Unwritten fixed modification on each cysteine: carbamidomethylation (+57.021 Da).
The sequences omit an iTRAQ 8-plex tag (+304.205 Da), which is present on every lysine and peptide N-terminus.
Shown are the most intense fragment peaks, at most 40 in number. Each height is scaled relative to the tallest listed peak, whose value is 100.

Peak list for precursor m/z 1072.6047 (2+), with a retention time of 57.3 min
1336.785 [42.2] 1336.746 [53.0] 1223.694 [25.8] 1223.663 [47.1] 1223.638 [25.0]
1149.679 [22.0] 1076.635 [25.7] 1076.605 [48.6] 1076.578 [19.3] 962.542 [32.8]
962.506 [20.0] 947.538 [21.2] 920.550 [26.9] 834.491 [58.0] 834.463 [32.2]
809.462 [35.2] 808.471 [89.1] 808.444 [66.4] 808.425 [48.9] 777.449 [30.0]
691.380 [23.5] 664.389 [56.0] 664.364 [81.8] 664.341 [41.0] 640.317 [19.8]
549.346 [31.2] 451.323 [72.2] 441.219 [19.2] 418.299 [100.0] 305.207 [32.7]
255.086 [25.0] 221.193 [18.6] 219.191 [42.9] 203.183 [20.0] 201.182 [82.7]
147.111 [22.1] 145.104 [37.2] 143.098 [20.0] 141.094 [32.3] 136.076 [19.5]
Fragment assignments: 451.323: y1 +K, 808.444: y4 +PME, 418.299: b1 +L, 549.346: b2 +M, 664.364: b3 +D, 777.449: b4 +L, 834.463: b5 +G, 947.538: b6 +L, 1076.605: b7 +E, 1223.663: b8 +F, 1336.746: b9 +I
Match: LMDLGLEFIPMEK
Probability: 99%
Modifications: only the fixed ones
Monoisotopic mass: 2143.1882 Da
Precursor error: +3.1 ppm
Explained intensity: 37%
Bonds covered: 10 of 12
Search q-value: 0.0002
Measured neutral mass: 2143.195 Da

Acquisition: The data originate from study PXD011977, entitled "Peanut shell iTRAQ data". The sample was taken from Arachis hypogaea. Cleavage enzyme: trypsin. Analysis was carried out on TripleTOF 5600.